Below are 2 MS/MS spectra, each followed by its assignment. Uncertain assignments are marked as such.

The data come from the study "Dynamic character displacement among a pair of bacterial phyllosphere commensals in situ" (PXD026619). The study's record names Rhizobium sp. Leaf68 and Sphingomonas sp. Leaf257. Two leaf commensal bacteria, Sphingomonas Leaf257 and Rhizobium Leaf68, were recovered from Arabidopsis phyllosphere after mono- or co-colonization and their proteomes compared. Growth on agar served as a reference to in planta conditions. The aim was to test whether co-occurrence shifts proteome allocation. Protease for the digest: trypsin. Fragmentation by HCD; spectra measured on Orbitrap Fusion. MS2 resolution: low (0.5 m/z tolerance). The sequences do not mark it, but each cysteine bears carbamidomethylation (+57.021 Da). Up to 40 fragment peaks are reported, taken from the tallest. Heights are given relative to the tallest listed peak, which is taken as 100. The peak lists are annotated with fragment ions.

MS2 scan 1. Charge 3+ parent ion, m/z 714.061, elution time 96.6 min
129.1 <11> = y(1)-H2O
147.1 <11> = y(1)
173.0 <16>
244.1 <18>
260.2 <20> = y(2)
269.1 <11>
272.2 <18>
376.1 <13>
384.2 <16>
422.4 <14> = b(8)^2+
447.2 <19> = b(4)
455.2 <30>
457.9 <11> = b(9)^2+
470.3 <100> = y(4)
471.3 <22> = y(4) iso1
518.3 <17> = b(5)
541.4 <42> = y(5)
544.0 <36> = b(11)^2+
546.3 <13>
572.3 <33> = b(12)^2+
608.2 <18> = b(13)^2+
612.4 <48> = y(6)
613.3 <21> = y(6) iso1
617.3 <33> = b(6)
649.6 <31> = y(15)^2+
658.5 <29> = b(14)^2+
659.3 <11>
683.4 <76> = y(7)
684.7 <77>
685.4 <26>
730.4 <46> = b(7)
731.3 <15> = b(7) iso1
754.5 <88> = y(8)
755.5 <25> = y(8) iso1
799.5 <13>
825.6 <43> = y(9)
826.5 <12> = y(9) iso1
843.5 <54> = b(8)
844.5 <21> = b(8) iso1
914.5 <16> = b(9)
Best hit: APYDAVLIADGGATAAAAAPIIK (prob. 50%) or APYDAVLIADGGATAAAAAPILK (prob. 50%)
The sequence fits with Ile and with Leu.

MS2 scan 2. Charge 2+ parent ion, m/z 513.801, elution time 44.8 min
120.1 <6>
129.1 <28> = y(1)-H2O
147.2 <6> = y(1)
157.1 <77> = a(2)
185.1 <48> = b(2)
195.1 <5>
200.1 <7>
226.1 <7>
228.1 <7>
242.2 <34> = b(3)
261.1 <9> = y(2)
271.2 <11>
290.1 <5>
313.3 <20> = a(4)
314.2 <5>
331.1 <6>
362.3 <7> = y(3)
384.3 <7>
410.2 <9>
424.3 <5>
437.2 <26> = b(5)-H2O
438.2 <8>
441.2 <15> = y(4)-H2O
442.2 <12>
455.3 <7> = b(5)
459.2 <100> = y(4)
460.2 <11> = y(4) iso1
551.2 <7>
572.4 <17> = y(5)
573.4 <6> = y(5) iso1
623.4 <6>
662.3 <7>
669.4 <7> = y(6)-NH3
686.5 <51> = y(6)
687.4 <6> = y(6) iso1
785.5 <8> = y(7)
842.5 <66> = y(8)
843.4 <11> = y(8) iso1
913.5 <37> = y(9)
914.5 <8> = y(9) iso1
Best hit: IAGVNLPTNK (prob. 70%) or IAGVNIPTNK (prob. 25%)
The sequence fits with Ile and with Leu.